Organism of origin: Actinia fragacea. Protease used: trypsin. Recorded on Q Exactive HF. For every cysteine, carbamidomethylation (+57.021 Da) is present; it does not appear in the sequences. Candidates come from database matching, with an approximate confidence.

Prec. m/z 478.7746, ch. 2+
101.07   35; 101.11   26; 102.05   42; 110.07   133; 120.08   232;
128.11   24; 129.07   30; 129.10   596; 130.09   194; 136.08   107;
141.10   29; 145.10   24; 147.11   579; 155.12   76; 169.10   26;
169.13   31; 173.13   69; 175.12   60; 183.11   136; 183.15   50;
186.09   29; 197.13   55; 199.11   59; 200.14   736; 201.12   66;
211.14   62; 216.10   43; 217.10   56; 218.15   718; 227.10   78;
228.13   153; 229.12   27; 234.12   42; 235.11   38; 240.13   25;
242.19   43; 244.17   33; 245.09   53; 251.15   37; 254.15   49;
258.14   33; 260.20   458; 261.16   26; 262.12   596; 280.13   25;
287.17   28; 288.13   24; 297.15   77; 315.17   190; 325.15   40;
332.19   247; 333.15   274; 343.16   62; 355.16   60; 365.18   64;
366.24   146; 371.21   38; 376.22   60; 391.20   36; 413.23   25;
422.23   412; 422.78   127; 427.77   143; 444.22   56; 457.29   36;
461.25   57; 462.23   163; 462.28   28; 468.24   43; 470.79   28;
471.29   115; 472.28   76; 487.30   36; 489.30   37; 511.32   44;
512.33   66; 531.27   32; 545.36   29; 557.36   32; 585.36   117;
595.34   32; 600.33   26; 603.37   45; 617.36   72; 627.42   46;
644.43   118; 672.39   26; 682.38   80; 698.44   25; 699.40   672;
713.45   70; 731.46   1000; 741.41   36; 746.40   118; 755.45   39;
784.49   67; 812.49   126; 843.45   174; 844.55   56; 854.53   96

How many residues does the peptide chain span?
The peptide has 8 residues.

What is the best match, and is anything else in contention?
IPEQITQK - secure

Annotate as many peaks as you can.
m/z 147.11: y1+
m/z 376.22: y3+
m/z 489.30: y4+
m/z 617.36: y5+
m/z 746.40: y6+
m/z 843.45: y7+
m/z 422.23: y7++
m/z 211.14: b2+
m/z 468.24: b4+
m/z 682.38: b6+
m/z 129.10: y1-H2O+
m/z 130.09: y1-NH3+
m/z 258.14: y2-NH3+
m/z 471.29: y4-H2O+
m/z 472.28: y4-NH3+
m/z 600.33: y5-NH3+
m/z 413.23: y7-H2O++
m/z 183.15: a2+
m/z 101.07: immonium Q
m/z 101.11: immonium K
m/z 102.05: immonium E